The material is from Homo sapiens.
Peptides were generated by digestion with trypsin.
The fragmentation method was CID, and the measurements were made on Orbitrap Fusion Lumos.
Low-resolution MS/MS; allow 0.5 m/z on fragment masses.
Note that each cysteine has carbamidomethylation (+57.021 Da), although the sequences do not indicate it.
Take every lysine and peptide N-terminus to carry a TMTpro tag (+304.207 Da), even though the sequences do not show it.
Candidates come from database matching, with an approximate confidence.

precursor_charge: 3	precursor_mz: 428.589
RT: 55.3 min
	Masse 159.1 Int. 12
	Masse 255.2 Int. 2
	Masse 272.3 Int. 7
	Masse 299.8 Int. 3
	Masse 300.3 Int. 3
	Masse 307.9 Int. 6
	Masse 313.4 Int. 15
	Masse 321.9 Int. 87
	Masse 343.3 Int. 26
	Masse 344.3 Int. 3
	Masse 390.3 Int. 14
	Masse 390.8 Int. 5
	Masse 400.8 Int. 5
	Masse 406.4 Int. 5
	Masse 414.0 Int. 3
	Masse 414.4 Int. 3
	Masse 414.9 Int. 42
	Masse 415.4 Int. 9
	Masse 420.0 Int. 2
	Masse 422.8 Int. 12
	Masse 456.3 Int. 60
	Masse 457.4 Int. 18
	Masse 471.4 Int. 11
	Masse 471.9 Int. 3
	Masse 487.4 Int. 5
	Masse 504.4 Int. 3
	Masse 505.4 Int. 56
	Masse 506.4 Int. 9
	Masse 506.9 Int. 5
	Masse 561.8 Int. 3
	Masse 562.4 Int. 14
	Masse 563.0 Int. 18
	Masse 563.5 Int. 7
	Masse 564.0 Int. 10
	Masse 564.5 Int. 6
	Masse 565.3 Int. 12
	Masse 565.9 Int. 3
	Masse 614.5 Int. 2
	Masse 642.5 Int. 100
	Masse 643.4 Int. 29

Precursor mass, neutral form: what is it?
Using (m/z − 1.00728) × 3, the mass is 1282.745 Da.

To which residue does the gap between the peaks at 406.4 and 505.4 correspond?
Observed 99.0, residue mass 99.1, matched to valine (V).

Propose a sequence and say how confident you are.
TVHWIAPR
Assignment confidence: near certain
Runners-up: n/a

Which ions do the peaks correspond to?
y5 or b3 at 642.5; y5++ or b3++ at 321.9; y4 at 456.3; b2 at 505.4; b4++ at 414.9; y3 at 343.3; y4 M+1 at 457.4; y6++ at 390.3; prec-H2O+++ at 422.8; imm W at 159.1; b5++ at 471.4; b2 M+1 at 506.4; y2 at 272.3; b6++ at 506.9; b2-H2O at 487.4; b1 at 406.4; y2-NH3 at 255.2; a3 at 614.5